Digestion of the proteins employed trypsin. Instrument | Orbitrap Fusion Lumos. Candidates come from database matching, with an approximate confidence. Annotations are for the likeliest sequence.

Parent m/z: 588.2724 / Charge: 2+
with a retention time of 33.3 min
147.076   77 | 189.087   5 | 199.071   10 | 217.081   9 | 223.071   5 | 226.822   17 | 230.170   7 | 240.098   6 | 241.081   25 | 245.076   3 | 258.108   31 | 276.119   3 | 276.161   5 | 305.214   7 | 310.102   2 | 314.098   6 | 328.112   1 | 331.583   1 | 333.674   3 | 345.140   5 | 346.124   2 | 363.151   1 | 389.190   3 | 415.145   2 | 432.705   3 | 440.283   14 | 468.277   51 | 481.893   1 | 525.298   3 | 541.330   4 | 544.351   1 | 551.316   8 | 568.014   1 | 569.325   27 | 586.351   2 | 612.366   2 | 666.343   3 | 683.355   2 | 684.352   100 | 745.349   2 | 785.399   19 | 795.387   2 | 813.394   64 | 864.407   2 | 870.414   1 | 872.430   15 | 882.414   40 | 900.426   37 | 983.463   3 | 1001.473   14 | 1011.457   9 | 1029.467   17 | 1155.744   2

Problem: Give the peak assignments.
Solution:
- 147.076: y1
- 189.087: internal-TD-CO
- 199.071: internal-TD-H2O
- 217.081: internal-TD
- 245.076: internal-DE
- 258.108: y2-H2O
- 276.119: y2
- 305.214: tag ion
- 345.140: y3-H2O
- 346.124: y3-NH3
- 363.151: y3
- 440.283: a1
- 468.277: b1
- 541.330: a2
- 551.316: b2-H2O
- 569.325: b2
- 666.343: b3-H2O
- 684.352: b3
- 785.399: a4
- 795.387: b4-H2O
- 813.394: b4
- 872.430: a5
- 882.414: b5-H2O
- 900.426: b5
- 1001.473: a6
- 1011.457: b6-H2O
- 1029.467: b6

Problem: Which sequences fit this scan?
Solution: [+304.2071]-YTDESEQ
Chance of being right: 99%

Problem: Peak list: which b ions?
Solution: b1, b2, b3, b4, b5 and b6.